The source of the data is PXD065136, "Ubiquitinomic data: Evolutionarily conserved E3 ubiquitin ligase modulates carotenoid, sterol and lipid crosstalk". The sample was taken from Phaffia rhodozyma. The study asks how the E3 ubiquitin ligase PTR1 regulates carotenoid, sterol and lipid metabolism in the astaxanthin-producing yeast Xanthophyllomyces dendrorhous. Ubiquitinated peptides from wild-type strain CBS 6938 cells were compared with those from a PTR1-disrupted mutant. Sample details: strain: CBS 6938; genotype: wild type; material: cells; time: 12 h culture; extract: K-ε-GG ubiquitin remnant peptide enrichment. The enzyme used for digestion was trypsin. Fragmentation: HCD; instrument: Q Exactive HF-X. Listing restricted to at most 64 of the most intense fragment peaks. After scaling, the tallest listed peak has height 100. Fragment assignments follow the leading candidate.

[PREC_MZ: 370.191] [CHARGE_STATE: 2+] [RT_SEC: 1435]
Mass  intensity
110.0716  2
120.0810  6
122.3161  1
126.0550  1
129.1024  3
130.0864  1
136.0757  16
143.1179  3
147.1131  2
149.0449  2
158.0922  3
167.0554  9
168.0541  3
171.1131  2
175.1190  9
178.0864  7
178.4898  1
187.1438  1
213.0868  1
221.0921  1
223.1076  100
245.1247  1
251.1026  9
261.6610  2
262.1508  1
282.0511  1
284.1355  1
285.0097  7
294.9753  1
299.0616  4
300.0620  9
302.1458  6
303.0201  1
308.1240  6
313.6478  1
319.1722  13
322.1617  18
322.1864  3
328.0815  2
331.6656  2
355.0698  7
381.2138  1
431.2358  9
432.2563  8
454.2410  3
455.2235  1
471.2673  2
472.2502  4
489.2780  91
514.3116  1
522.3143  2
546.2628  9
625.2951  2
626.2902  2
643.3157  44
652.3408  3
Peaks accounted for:
175.1190	y1 +R
262.1508	y2 +S
319.1722	y3 +G
432.2563	y4 +L
489.2780	y5 +G
652.3408	y6 +Y
251.1026	b2 +SY
308.1240	b3 +G
158.0922	y1-NH3
245.1247	y2-NH3
302.1458	y3-NH3
471.2673	y5-H2O
472.2502	y5-NH3
223.1076	a2
143.1179	int GL-CO
171.1131	int GL
221.0921	int YG
136.0757	immonium Y
Match: SYGLGSR
Certainty: 0.99
Formula: C31H50N10O11 | Monoisotopic mass: 738.3661 Da | Share of listed intensity explained: 61% | Bond coverage: 6 of 6 | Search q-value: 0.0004 | Protein's organism: Phaffia rhodozyma | Measured neutral mass: 738.367 Da | Order not shown by the fragments: none